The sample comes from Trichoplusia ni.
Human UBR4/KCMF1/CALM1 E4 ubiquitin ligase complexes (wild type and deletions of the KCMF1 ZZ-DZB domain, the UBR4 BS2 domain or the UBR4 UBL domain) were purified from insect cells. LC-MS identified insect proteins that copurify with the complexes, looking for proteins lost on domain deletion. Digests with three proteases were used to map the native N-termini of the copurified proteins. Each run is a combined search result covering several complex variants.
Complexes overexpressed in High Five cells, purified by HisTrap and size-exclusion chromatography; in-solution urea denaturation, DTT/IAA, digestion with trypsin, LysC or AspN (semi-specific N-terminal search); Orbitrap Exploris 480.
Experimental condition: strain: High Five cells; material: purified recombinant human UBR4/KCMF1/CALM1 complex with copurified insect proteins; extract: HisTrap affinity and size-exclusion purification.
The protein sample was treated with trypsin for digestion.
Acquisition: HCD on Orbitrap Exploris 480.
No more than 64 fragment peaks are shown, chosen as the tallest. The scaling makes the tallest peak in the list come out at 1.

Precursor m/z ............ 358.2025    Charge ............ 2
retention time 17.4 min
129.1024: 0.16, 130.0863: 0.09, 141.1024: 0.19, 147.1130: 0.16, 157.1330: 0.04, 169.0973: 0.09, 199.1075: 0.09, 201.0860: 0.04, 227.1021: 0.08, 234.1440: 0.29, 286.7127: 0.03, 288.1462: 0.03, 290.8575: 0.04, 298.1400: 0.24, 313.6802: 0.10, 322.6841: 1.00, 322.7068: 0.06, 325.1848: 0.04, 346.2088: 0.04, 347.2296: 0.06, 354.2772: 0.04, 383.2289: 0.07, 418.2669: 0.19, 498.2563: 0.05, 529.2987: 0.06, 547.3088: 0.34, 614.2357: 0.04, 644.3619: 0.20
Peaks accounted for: 322.6841 (y6^2+), 547.3088 (y5), 234.1440 (y2), 298.1400 (b3), 644.3619 (y6), 141.1024 (a2), 418.2669 (y4), 129.1024 (y1-H2O), 147.1130 (y1), 313.6802 (y6-H2O^2+), 130.0863 (y1-NH3), 199.1075 (internal PE-CO), 169.0973 (b2), 227.1021 (internal PE), 529.2987 (y5-H2O), 347.2296 (y3), 498.2563 (internal PEAIS), 201.0860 (internal EA)
Proposed sequence: APEAISK
P(correct): 99%
Modifications: none
Formula: C31H54N8O11
Monoisotopic mass: 714.3912 Da
Backbone bonds with an ion: 6 of 6
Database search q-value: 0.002
Protein: Cleavage stimulation factor subunit 2 isoform X1 (LOC113505766, A0A7E5WU60)
Position in protein: 125-131
Species: Trichoplusia ni
Order not shown by the fragments: none